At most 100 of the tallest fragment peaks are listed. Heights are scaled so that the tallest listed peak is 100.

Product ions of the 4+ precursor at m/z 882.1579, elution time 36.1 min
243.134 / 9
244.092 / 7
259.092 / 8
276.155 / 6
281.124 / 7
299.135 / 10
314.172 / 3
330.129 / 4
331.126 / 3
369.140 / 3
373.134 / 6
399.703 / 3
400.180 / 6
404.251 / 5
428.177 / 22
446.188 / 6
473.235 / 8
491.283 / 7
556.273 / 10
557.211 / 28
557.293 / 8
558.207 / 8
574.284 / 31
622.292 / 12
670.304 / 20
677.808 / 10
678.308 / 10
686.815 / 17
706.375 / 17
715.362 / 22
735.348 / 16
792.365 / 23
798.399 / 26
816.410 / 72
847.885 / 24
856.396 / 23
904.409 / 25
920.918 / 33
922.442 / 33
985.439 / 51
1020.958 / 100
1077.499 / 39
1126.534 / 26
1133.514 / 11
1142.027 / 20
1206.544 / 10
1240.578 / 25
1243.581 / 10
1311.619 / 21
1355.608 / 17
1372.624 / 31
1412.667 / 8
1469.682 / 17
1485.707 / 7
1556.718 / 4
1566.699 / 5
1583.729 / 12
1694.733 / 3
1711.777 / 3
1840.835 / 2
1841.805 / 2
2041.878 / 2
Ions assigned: {"y2": 276.155, "y3": 404.251, "y4": 491.283, "y6": 706.375, "y8": 922.442, "y10": 1126.534, "y11": 1240.578, "y12": 1311.619, "y13": 1412.667, "y14": 1469.682, "y14++": 735.348, "y15": 1583.729, "y15++": 792.365, "y16": 1711.777, "y16++": 856.396, "y17": 1840.835, "y17++": 920.918, "y18++": 985.439, "y19++": 1020.958, "y20++": 1077.499, "y21++": 1142.027, "y22++": 1206.544, "y25++": 1355.608, "b2": 243.134, "b5": 557.293, "b7": 715.362, "b8": 816.410, "b12": 1243.581, "b12++": 622.292, "b13": 1372.624, "b13++": 686.815, "b14": 1485.707, "y15-NH3": 1566.699, "y16-NH3++": 847.885, "y21-NH3++": 1133.514, "b8-H2O": 798.399, "b8-H2O++": 399.703, "b13-H2O++": 677.808, "b13-NH3++": 678.308, "int. NE": 244.092, "int. EE": 259.092, "int. PSN-H2O": 281.124, "int. PSN": 299.135, "int. EIA": 314.172, "int. AEE": 330.129, "int. SNE": 331.126, "int. NEE": 373.134, "int. TPSN": 400.180, "int. PSNE": 428.177, "int. PSNEEI": 670.304}
Top hit: LEKGESATPSNEEIAEEQNGTANGFSETNSKEK (confident)
Elemental formula: C144H229N41O62
Calculated monoisotopic mass: 3524.6027 Da
Precursor mass error: -0.1 ppm
Explained intensity: 87%
Cleavages seen: 22 of 32
Precursor neutral mass: 3524.602 Da
Order not fixed by the main ion series: L1-E2, K3-E5, S6-A7, P9-N11, G24-F25, S26-E27, T28-N29, E32-K33

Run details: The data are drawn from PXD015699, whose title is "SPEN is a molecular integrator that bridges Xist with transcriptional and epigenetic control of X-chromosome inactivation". The specimen is from Mus musculus. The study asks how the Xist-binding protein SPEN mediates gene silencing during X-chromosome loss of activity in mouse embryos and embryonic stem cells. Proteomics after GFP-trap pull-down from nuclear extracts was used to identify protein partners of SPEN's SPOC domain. Sample conditions: material: nuclear extract; extract: GFP-trap immunoprecipitate. The proteins had been digested by trypsin. Fragment spectra were generated by HCD and measured on Q Exactive HF-X.